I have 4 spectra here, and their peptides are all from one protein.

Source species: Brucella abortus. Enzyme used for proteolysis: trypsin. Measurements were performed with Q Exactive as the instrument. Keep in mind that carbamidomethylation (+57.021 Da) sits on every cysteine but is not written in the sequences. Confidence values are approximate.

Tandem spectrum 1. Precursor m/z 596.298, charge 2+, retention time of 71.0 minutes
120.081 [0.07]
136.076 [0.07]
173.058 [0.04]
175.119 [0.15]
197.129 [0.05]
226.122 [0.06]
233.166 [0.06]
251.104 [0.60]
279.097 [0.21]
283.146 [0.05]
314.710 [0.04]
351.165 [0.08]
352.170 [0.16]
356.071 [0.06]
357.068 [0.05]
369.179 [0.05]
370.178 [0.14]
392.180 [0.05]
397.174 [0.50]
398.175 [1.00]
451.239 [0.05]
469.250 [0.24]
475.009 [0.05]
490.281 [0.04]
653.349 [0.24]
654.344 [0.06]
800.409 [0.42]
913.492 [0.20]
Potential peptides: {"DYLFYLMAR": "very strong"}
Labelled peaks:
m/z 120.081: imm. F
m/z 136.076: imm. Y
m/z 175.119: y1
m/z 251.104: a2
m/z 279.097: b2
m/z 392.180: b3
m/z 490.281: y4
m/z 653.349: y5
m/z 800.409: y6
m/z 913.492: y7

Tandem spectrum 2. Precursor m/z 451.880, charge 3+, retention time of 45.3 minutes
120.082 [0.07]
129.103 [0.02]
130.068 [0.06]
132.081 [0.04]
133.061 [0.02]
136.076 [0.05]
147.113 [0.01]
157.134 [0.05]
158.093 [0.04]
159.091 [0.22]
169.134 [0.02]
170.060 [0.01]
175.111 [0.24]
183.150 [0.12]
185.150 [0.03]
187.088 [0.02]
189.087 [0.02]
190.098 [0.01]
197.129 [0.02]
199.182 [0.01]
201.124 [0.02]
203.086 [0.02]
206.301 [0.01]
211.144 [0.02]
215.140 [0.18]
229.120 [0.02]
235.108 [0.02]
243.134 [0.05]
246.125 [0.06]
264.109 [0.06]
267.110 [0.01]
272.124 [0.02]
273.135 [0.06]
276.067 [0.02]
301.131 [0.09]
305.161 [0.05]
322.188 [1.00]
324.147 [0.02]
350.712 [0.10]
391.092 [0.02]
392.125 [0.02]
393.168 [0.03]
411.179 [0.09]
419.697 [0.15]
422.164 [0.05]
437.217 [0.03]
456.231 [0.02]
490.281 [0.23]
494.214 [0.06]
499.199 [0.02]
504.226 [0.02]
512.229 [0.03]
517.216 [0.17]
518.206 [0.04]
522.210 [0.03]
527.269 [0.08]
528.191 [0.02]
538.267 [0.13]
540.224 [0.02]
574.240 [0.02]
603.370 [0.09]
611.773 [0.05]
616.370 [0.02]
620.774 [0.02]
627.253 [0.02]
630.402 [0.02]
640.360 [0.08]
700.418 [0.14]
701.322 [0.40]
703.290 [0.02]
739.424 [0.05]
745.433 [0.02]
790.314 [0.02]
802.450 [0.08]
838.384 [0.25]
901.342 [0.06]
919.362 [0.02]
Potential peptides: {"IESWHYTDFR": "very strong"}
Labelled peaks:
m/z 120.082: imm. F
m/z 136.076: imm. Y
m/z 158.093: y1-17
m/z 159.091: imm. W
m/z 215.140: a2
m/z 243.134: b2
m/z 273.135: int(HY-28)
m/z 301.131: int(HY)
m/z 305.161: y2-17
m/z 322.188: y2
m/z 324.147: int(WH)
m/z 411.179: y6-17^2
m/z 419.697: y6^2
m/z 437.217: y3
m/z 504.226: y7-17^2
m/z 538.267: y4
m/z 540.224: int(ESWH)
m/z 574.240: int(SWHY)
m/z 611.773: y9-18^2
m/z 620.774: y9^2
m/z 701.322: y5
m/z 838.384: y6

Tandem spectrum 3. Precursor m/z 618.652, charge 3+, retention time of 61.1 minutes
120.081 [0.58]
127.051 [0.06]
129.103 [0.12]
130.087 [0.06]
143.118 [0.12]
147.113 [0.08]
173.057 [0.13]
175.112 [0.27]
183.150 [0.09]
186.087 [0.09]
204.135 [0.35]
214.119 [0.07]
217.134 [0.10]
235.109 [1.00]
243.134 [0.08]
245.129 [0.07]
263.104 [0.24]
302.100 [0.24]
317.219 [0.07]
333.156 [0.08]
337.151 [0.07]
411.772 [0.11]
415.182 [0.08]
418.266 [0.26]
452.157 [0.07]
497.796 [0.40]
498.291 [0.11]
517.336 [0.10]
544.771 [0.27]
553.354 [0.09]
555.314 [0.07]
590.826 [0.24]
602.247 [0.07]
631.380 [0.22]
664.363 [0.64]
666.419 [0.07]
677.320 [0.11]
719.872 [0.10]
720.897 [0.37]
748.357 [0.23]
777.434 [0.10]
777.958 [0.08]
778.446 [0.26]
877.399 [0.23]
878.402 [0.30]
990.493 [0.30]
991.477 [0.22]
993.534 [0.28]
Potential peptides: {"DFGQATQLSQFNVTIGK": "very strong"}
Labelled peaks:
m/z 120.081: imm. F
m/z 129.103: y1-18
m/z 130.087: y1-17
m/z 147.113: y1
m/z 204.135: y2
m/z 235.109: a2
m/z 263.104: b2
m/z 317.219: y3
m/z 333.156: int(FGQ)
m/z 418.266: y4
m/z 517.336: y5
m/z 631.380: y6
m/z 778.446: y7
m/z 993.534: y9

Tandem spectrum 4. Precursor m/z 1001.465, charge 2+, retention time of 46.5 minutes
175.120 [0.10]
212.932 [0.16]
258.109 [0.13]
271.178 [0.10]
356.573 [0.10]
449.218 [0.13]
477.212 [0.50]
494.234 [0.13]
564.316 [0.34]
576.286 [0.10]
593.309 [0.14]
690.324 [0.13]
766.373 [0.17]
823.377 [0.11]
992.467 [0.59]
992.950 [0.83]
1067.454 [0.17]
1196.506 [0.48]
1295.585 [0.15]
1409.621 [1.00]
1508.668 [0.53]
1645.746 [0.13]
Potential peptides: {"QEVHVNVEGEDSDFELR": "very strong"}
Labelled peaks:
m/z 175.120: y1
m/z 258.109: b2
m/z 271.178: y2-17
m/z 477.212: b4-17
m/z 494.234: b4
m/z 564.316: y4
m/z 576.286: b5-17
m/z 593.309: b5
m/z 690.324: b6-17
m/z 766.373: y6
m/z 823.377: y14^2
m/z 992.467: b9
m/z 992.950: precursor-17^2
m/z 1067.454: y9
m/z 1196.506: y10
m/z 1295.585: y11
m/z 1409.621: y12
m/z 1508.668: y13
m/z 1645.746: y14

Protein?
SUF system FeS cluster assembly SufBD core domain-containing protein (BruAb1_0942, Q57DH8).

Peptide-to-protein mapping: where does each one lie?
IESWHYTDFR (57-66), DFGQATQLSQFNVTIGK (224-240), QEVHVNVEGEDSDFELR (258-274), DYLFYLMAR (373-381).

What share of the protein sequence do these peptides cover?
Covered: 53 of 425 residues = 12%.